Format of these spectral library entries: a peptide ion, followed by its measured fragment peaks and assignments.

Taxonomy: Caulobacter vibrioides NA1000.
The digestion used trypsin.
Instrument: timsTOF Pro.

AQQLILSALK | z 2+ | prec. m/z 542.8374
201.101 66
244.161 101
277.154 85
314.132 83
328.157 123 b(3)
353.258 81
367.231 196
395.200 61
398.167 61
418.263 242 y(4)
420.281 87
434.283 62 y(8)-H2O++
434.783 122 y(8)-NH3++
442.266 79
480.318 65
489.801 59
490.304 145
498.310 104 y(9)-H2O++
502.758 65
509.301 75
517.791 96
521.310 59
531.345 668 y(5)
588.343 59
600.361 57
608.333 62
623.407 72
627.371 69
635.321 63
644.426 176 y(6)
645.440 222
702.376 63
734.397 79
757.517 616 y(7)
780.464 59
845.565 104
868.561 256 y(8)-NH3
885.572 999 y(8)
996.378 87
1014.025 85
How sure: almost certain

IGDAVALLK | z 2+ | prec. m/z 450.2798
198.092 24
242.153 22
244.092 19 internal GDA
260.197 27 y(2)
286.136 76 b(3)
311.167 17
312.150 19
315.129 69
315.165 30
329.183 19 a(4)
355.231 17 internal AVAL
357.176 102 b(4)
369.180 26
372.160 18
373.281 62 y(3)
386.203 45
411.221 34
414.197 122
428.213 18
438.228 40
439.237 19
444.316 92 y(4)
445.311 38
452.249 17
482.259 65
483.262 66
487.296 16
499.283 93 a(6)
527.281 269 b(6)
543.385 74 y(5)
551.321 22
601.379 15
612.370 58 a(7)
614.422 229 y(6)
640.360 87 b(7)
729.447 192 y(7)
739.437 38
768.456 29 y(8)-H2O
786.470 999 y(8)
786.504 53
How sure: almost certain

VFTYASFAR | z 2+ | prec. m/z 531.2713
237.122 61
247.154 57
248.143 50
330.177 65 b(3)-H2O
331.186 42
348.187 36 b(3)
376.200 38 y(3)-NH3
382.203 37
399.199 144 y(7)-H2O++
423.185 49 internal TYAS
433.113 35
465.246 69
472.732 127 y(8)-H2O++
480.253 317 y(4)
480.273 43
500.753 36
509.265 55
509.780 45
522.265 157 precursor-H2O++
551.291 600 y(5)
557.337 33
588.208 54
661.342 36
679.308 39
682.302 34
702.288 36
714.352 340 y(6)
714.376 84
715.319 37
716.361 132
772.390 34
789.372 45
797.391 58 y(7)-H2O
815.402 999 y(7)
815.449 40
820.464 35
825.390 147
944.448 47 y(8)-H2O
945.463 51
962.465 137 y(8)
How sure: almost certain